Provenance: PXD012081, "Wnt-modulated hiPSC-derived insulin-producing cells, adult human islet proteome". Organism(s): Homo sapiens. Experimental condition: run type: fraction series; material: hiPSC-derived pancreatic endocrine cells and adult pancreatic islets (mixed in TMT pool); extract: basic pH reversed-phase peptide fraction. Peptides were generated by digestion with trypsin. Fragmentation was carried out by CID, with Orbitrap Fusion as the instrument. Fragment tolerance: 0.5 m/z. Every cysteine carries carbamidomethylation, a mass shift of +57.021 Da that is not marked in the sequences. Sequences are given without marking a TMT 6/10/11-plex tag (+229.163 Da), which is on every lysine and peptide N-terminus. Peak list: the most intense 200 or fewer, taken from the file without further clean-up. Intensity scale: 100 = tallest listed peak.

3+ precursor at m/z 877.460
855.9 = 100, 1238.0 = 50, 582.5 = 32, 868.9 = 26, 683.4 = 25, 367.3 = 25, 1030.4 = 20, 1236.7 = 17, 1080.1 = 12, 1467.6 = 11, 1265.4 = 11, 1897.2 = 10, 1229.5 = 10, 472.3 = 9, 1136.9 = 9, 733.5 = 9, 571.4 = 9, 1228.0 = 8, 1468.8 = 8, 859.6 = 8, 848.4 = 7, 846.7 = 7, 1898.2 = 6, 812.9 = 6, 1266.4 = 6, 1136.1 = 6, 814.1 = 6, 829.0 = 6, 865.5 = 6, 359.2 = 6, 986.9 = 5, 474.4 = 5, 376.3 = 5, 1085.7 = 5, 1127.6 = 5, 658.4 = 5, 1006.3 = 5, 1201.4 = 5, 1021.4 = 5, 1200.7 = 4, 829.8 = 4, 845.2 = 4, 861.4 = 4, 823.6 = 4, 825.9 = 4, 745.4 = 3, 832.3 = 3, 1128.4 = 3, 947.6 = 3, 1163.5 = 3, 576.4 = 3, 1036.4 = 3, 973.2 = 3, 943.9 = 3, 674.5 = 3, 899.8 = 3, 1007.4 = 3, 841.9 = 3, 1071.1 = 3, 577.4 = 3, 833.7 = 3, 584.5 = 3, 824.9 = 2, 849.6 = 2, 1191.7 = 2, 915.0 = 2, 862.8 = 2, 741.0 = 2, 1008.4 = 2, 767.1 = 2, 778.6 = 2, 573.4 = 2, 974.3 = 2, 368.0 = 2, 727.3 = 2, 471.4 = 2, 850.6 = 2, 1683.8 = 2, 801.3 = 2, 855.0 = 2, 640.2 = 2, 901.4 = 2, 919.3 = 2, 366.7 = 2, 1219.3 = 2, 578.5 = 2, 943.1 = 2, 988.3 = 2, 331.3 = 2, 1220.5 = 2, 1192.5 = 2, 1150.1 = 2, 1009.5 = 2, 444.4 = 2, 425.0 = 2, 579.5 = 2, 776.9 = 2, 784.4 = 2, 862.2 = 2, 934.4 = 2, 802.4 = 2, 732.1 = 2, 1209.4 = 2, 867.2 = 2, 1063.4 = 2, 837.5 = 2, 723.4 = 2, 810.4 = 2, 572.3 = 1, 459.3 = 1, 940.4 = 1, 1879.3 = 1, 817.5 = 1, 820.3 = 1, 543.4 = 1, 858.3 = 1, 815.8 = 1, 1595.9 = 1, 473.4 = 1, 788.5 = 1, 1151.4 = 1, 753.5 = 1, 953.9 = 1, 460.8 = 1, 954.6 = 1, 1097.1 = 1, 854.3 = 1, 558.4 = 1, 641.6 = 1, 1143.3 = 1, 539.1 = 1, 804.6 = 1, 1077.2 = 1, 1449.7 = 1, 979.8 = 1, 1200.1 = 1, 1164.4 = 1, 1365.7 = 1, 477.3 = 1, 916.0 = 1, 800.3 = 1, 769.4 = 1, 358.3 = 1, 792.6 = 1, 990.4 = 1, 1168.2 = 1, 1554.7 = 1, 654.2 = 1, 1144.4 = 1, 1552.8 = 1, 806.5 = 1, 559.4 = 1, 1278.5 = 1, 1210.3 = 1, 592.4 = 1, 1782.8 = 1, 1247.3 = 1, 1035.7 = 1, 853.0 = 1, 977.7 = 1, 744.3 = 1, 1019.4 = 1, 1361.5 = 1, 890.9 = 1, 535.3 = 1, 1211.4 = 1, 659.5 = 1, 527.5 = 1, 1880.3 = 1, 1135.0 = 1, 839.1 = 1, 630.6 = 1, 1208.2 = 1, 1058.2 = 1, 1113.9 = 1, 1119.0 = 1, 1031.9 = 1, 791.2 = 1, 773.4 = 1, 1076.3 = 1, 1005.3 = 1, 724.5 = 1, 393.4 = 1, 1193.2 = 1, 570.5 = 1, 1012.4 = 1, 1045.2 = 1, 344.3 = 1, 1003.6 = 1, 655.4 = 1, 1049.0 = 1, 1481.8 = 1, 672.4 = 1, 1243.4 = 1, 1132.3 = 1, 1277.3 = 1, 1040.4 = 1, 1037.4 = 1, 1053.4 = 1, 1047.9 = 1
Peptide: ELVSSSSSGSDSDSEVDKK
Conf.: firm, 99%
Elemental formula: C100[13C]12H187N24[15N]3O44
Calculated mass: 2629.3539 Da
Species: Homo sapiens
Residues the ladder does not order: G9-S10, S12-D13, S14-E15, V16-D17
Peak labels: y2^2 (367.3), y1 (376.3), b2 (472.3), b2 isotope (473.4), y4^2 (474.4), b3 (571.4), b3 isotope (572.3), y6^2 (582.5), b4 (658.4), b4 isotope (659.5), y8^2 (683.4), b5-H2O (727.3), y2 (733.5), y9^2 (741.0), b5 (745.4), y11^2 (812.9), y4 (947.6), y16^2 (1030.4), y17^2 (1080.1), y18^2 (1136.9), b13 (1467.6), b13 isotope (1468.8), b15 (1683.8)